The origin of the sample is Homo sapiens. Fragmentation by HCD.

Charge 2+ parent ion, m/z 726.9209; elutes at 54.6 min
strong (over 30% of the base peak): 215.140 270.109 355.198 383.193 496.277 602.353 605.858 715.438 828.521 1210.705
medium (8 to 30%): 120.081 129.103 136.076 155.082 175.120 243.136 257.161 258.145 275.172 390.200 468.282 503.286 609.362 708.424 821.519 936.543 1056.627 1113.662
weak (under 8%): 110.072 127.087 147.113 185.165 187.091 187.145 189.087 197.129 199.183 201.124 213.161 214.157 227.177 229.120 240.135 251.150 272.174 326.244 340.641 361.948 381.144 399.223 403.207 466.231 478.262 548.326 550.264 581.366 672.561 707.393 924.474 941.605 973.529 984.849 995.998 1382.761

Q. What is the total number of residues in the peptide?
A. 13 residues.

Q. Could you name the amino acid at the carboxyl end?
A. Residue: lysine (K).

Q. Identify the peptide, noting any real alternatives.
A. LEPGDIIIVLDQK
Probability correct: 99%

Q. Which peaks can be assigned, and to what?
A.
y1: 147.113
y2: 275.172
y3: 390.200
y4: 503.286
y5: 602.353
y6: 715.438
y7: 828.521
y8: 941.605
y9: 1056.627
y10: 1113.662
y11: 1210.705
y11^2: 605.858
b2: 243.136
y1-H2O: 129.103
y2-H2O: 257.161
y2-NH3: 258.145
y10-H2O^2: 548.326
a2: 215.140
int. PG-CO: 127.087
int. PG: 155.082
int. IV-CO: 185.165
int. II-CO: 199.183
int. DI-CO: 201.124
int. IV: 213.161
int. II: 227.177
int. DI: 229.120
int. PGD: 270.109
int. IIV: 326.244
int. PGDI: 383.193
int. GDII: 399.223
int. PGDII: 496.277
int. PGDIII: 609.362